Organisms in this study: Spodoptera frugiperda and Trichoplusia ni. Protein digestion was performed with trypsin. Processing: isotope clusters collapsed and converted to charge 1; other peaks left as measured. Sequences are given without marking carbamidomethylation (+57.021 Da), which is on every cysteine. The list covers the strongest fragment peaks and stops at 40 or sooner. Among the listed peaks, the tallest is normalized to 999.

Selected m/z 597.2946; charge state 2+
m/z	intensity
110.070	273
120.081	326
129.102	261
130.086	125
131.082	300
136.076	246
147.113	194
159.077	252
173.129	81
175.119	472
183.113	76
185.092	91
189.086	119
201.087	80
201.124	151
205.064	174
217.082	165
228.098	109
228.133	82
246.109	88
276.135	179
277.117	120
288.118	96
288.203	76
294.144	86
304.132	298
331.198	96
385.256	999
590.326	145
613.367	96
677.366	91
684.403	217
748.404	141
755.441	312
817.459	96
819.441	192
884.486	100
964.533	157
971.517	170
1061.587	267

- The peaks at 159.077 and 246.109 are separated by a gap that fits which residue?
  Gap 87.032: serine (S), residue mass 87.032.

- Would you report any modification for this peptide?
  Yes, list oxidation on M8.

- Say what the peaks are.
  y1 (175.12), y7-64 (755.44), a2 (131.08), b2 (159.08), y6-64 (684.40), y7 (819.44), y9-64 (971.52), y6 (748.40), b3-18 (228.10), y8-64 (884.49), int. ASE (288.12), y5-64 (613.37), y5 (677.37), b3 (246.11), y2 (288.20)

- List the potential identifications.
  SASEAAEM[+15.9949]ILR, 0.99